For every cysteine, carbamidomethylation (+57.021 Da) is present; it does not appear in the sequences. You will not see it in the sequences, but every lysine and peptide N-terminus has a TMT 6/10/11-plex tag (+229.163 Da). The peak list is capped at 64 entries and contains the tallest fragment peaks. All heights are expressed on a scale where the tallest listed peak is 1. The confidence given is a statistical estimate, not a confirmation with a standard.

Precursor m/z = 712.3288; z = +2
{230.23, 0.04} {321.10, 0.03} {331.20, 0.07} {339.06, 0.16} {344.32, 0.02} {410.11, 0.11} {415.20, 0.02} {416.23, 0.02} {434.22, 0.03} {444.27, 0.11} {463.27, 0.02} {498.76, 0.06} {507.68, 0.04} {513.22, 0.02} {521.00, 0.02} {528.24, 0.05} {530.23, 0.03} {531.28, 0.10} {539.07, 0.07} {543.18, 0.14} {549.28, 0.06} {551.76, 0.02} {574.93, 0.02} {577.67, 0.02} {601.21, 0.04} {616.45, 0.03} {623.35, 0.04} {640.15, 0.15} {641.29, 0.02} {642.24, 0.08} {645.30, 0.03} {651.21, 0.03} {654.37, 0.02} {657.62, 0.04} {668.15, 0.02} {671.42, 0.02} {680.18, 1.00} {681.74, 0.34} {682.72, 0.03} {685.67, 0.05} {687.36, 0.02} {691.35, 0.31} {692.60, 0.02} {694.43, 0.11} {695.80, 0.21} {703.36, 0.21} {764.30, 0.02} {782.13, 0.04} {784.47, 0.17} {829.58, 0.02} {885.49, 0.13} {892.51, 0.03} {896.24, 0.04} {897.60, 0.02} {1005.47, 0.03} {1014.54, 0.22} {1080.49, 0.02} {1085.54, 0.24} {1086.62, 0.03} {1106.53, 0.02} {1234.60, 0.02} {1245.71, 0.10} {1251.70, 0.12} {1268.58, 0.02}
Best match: NALNAATEACC, 99%
Precursor mass error: -0.3 ppm | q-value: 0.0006 | Measured neutral mass: 1422.643 Da | Termini: one end was not made by the enzyme
Identified fragments:
b9	1085.54
b8	1014.54
prec-H2O++	703.36
b6	784.47
y2	339.06
y5	640.15
b7	885.49
y3	410.11
b10	1245.71
b4	642.24
y4	539.07
b3	528.24
y7	782.13
y8	896.24
b9 isotope	1086.62
y2-H2O	321.10
y7-H2O	764.30
b1	344.32
y5 isotope	641.29
b2	415.20

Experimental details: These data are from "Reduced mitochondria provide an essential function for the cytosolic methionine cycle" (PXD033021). Sample source (organism): Paratrimastix pyriformis. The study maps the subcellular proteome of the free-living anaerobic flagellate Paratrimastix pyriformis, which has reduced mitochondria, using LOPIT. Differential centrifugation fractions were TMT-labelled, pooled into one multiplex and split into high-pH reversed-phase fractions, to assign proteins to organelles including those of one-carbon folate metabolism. Digested with trypsin. Fragment spectra were generated by CID and measured on Orbitrap Fusion. Expect fragment mass errors of up to 0.5 m/z.